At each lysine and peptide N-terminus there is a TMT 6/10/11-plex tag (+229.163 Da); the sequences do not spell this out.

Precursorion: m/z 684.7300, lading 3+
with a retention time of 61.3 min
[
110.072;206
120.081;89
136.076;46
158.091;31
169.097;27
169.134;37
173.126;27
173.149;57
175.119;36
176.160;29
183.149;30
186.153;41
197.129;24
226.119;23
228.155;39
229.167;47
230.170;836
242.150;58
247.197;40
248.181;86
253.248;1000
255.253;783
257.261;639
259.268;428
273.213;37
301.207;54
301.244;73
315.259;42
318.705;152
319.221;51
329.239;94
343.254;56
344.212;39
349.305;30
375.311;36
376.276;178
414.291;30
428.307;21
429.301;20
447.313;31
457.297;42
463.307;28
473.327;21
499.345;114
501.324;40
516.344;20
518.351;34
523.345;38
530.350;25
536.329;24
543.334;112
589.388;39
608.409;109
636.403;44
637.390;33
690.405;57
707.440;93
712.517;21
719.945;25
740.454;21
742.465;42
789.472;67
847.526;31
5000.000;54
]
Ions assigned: 376.276 = y1, 523.345 = y2, 637.390 = y3, 847.526 = y5, 329.239 = b1, 499.345 = b3, 636.403 = b4, 318.705 = b4 2+, 707.440 = b5, 301.244 = a1, 608.409 = a4, 110.072 = imm. H, 120.081 = imm. F, 136.076 = imm. Y, 230.170 = whole tag
Interpretation: VIGHAFYSTPINFK
Estimated confidence: 99%
Monoisotopic mass: 2051.1610 Da; Bond coverage: 8 of 13; Species: Pisum sativum; Precursor neutral mass: 2051.168 Da; Residues whose order the peaks leave open: I2-G3, F6-T9, P10-I11

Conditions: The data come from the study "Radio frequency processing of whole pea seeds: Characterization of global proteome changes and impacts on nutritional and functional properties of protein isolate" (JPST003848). Origin (species): Lathyrus oleraceus subsp. oleraceus. Recorded for this sample: material: seed protein isolate. The protease used was trypsin. The instrument was Q Exactive.